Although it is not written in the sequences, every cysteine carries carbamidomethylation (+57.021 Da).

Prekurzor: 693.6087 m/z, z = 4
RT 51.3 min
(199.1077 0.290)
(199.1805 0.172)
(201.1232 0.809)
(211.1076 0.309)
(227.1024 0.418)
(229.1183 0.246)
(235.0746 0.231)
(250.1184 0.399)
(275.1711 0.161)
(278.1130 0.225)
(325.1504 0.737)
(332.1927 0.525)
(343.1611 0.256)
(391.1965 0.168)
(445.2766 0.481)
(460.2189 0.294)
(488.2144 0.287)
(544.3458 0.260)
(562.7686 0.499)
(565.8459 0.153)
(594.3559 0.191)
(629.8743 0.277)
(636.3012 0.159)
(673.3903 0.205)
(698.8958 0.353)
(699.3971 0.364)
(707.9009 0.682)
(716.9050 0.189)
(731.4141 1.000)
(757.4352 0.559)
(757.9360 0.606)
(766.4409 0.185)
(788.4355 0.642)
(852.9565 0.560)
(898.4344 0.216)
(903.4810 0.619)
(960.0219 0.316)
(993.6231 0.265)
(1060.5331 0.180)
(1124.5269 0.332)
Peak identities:
275.17	y3
332.19	y4
445.28	y5
544.35	y6
731.41	y13(2+)
788.44	y14(2+)
852.96	y15(2+)
903.48	y16(2+)
960.02	y17(2+)
229.12	b2
343.16	b3
211.11	b2-H2O
325.15	b3-H2O
488.21	b4-H2O
201.12	a2
235.07	internal-SM(ox)
250.12	internal-NY-CO
278.11	internal-NY
391.20	internal-NYL
Putative IDs:
  EVNYLSM(ox)LTENPQRPYYLVLGGAK | fairly high, 90%
Modified residues: oxidation on M7; Theoretical neutral mass: 2770.4000 Da; Intensity explained: 56%; Bonds covered: 11 of 23; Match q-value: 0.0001; Protein: Phosphoglycerate kinase (pgk, B5Y8I0); Location: 175-198; Order not shown by the fragments: E1-V2, Y4-M7, P12-L18, G22-K24

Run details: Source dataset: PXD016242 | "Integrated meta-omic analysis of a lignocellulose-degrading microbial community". Experimental condition: organism: SEM1b microbial consortium (Ruminiclostridium thermocellum, Coprothermobacter proteolyticus, Methanothermobacter thermautotrophicus and others); material: cells from culture; medium: spruce cellulose medium; time: 23 h. Proteolytic enzyme: trypsin. The mass spectrometer used was Q Exactive, with HCD as the fragmentation method.